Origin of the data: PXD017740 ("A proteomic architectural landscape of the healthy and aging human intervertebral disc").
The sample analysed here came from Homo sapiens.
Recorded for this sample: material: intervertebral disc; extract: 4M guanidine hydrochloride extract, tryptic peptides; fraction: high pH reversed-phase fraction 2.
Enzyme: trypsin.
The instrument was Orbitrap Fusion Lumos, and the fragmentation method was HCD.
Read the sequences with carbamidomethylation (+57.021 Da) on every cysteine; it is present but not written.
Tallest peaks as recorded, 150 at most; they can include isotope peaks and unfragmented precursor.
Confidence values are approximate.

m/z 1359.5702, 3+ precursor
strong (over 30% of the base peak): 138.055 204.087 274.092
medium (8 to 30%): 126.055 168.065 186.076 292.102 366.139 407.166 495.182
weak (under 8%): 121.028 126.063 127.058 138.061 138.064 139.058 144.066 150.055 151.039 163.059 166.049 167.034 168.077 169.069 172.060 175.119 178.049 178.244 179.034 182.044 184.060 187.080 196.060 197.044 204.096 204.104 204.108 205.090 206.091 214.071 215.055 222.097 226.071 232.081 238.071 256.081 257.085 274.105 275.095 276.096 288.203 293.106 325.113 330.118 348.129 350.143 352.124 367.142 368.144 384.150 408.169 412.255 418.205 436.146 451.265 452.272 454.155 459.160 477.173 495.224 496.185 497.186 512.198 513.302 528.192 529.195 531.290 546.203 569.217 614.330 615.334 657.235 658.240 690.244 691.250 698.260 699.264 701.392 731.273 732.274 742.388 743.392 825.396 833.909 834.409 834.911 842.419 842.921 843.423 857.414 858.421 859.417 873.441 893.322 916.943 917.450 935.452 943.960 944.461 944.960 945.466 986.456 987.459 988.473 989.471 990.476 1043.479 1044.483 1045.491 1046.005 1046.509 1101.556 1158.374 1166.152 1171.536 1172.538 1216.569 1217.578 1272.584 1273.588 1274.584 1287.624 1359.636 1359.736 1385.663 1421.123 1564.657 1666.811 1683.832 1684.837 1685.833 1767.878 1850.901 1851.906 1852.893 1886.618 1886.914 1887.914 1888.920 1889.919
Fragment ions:
ion	m/z
HexNAc oxonium	204.087
NeuAc-H2O oxonium	274.092
HexNAc fragment oxonium	138.055
HexHexNAc oxonium	366.139
NeuAc oxonium	292.102
HexNAc-2H2O oxonium	168.065
HexNAc-H2O oxonium	186.076
NeuAc-H2O oxonium 13C	275.095
Y1	1886.914
Y1 13C	1887.914
y5	742.388
HexHexNAc oxonium 13C	367.142
HexNAc fragment oxonium	144.066
Hex2HexNAc oxonium	528.192
HexHexNAcNeuAc oxonium	657.235
y8	1043.479
Y1²⁺ 13C	944.461
y6	857.414
Y1 13C2	1888.920
Y1²⁺	943.960
y10	1272.584
Y0²⁺ 13C	842.921
HexNAc fragment oxonium 13C	139.058
NeuAc oxonium 13C	293.106
Y0²⁺	842.419
Y0	1683.832
Y1²⁺ 13C2	944.960
y8 13C	1044.483
HexNAc-2H2O oxonium 13C	169.069
y10 13C	1273.588
Hex2HexNAc oxonium 13C	529.195
y5 13C	743.392
Y0 13C	1684.837
HexNAc-H2O oxonium 13C	187.080
y9	1171.536
y8 13C2	1045.491
y4	614.330
y6 13C	858.421
y9 13C	1172.538
HexHexNAcNeuAc oxonium 13C	658.240
Y0²⁺ 13C2	843.423
NeuAc-H2O oxonium 13C2	276.096
HexHexNAc oxonium 13C2	368.144
Y1²⁺ 13C3	945.466
y4 13C	615.334
Y0 13C2	1685.833
y6 13C2	859.417
y10 13C2	1274.584
Y1 13C3	1889.919
Match: LANLTQGEDQYYLR, glycosylated (about 2393 Da of glycan, composition uncertain)
Reliability: 0.90
Observed mass: 4075.689 Da